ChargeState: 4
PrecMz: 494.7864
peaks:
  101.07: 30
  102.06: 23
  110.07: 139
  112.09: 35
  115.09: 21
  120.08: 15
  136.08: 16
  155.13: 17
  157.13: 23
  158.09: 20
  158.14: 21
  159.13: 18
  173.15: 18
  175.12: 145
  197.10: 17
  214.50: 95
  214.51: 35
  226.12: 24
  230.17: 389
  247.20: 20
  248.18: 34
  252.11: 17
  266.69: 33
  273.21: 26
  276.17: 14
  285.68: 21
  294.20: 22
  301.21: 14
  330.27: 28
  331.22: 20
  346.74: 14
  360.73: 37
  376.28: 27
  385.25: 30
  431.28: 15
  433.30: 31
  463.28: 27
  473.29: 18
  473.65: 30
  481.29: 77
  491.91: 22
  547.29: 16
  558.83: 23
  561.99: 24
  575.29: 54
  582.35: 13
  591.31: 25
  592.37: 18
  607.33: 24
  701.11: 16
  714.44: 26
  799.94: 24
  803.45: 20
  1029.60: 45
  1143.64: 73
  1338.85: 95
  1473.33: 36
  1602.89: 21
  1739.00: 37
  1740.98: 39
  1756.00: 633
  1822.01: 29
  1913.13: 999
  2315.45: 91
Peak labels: 175.12: y1+, 266.69: y2++, 575.29: b3+, 1029.60: b5+, 1143.64: b6+, 158.09: y1-NH3+, 331.22: a1+, 547.29: a3+, 102.06: imm. E, 112.09: imm. R-NH3, 230.17: whole tag
Likeliest peptide: (tmt)-ESEPK(tmt)NPGM(ox)K(tmt)R [90%]
Mods: a TMT 6/10/11-plex tag on the N-terminus, a TMT 6/10/11-plex tag on K5, oxidation on M9 and a TMT 6/10/11-plex tag on K10
Elemental formula: C76[13C]12H149N20[15N]3O25S
Calculated monoisotopic mass: 1975.1129 Da
Neutral mass: 1975.116 Da

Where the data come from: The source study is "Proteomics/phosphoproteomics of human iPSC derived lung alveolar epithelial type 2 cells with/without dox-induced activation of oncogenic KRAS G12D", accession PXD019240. Species of origin: Homo sapiens. Sample conditions: strain: iPSC line with NKX2-1 GFP and SFTPC tdTomato reporters; material: iPSC-derived alveolar epithelial type 2 cells; genotype: doxycycline-inducible KRAS G12D in AAVS1; extract: whole proteome; tmt mix: doxycycline vs vehicle. Digested with trypsin. Spectra from Q Exactive HF-X. The peak lists were processed by MaxQuant, which moves fragments of known charge to their 1+ m/z.